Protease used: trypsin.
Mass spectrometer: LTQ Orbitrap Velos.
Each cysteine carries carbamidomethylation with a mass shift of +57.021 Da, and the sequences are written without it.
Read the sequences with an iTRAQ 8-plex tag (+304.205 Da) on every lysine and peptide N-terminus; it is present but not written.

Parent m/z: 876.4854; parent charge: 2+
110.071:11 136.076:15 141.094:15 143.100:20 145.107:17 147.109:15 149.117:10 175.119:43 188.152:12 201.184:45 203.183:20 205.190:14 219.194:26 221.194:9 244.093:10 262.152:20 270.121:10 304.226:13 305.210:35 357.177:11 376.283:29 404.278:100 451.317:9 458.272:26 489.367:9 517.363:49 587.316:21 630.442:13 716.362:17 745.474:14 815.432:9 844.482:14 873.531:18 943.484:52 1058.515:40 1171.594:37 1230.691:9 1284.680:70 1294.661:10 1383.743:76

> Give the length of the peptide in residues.
The peptide has 12 residues.

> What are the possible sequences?
VLIDQVEELM(+15.99)SR
Confidence in the match: 99%

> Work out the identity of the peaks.
175.119 = y1; 262.152 = y2; 305.210 = tag ion; 357.177 = internal IDQ; 376.283 = a1; 404.278 = b1; 458.272 = y4-64; 489.367 = a2; 517.363 = b2; 587.316 = y5-64; 630.442 = b3; 745.474 = b4; 844.482 = parent-64^2+; 873.531 = b5; 943.484 = y8-64; 1171.594 = y10-64; 1230.691 = b8; 1284.680 = y11-64

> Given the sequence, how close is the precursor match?
m/z calculated: 876.4794. Resulting error: +6.9 ppm.

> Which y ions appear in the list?
y1 and y2.

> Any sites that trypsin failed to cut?
No site was missed.